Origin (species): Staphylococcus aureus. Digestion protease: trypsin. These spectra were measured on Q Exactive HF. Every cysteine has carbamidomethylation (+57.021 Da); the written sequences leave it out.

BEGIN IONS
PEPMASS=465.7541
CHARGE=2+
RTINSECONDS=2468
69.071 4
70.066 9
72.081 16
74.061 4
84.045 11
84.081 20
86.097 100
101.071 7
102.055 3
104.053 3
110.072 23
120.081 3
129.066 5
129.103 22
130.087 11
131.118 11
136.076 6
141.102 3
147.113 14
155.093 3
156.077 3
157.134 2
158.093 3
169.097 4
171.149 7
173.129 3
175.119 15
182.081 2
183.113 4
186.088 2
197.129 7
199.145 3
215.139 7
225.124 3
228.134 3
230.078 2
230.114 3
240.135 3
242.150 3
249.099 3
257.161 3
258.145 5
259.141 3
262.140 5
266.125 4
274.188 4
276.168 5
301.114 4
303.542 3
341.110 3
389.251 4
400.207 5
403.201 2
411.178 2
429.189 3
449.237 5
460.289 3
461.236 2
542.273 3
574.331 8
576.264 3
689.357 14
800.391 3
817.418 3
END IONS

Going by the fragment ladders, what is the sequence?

The 2+ precursor ion, m/z 465.7541, has neutral mass 929.494 Da.

With water plus a proton (19.018) as the starting point, the y ladder from the C-terminus reads:
y1 175.119: +156.101 = R
y2 276.168: +101.049 = T
y3 389.251: +113.083 = L/I
y4 460.289: +71.038 = A
y5 574.331: +114.042 = N
y6 689.357: +115.026 = D
y7 817.418: +128.061 = Q
End of the y ladder to MH+: 113.08 = L/I

Record: peptide IQDNALTR, matched; mass 929.493 Da, calculated. The steps do not tell L from I, so the letters chosen there are not shown by the ladders.

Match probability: 99%
Explained peaks: 74.06: T immonium | 84.05: Q-17 immonium | 86.10: L/I immonium | 101.07: Q immonium | 158.09: y1-17 | 175.12: y1 | 225.12: b2-17 | 242.15: b2 | 259.14: y2-17 | 276.17: y2 | 301.11: int DNA | 389.25: y3 | 400.21: y7-18^2 | 460.29: y4 | 574.33: y5 | 689.36: y6 | 800.39: y7-17 | 817.42: y7